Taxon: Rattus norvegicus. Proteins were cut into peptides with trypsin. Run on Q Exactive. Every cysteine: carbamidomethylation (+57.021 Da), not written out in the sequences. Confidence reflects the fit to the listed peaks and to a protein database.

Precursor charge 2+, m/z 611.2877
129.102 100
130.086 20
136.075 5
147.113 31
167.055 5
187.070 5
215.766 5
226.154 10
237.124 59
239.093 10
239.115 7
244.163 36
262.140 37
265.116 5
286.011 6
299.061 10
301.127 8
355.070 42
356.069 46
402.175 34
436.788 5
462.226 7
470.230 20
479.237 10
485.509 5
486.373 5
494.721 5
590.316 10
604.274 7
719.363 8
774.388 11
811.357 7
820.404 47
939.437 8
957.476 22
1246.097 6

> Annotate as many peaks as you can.
129.102	y1-H2O+
130.086	y1-NH3+
136.075	imm. Y
147.113	y1+
237.124	a2+
239.115	internal HT
262.140	y2+
265.116	b2+
402.175	b3+
462.226	y4+
470.230	y8-H2O++
479.237	y8++
590.316	y5+
719.363	y6+
820.404	y7+
939.437	y8-H2O+
957.476	y8+

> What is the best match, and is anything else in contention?
TYHTEKAEDK
ID confidence: 0.99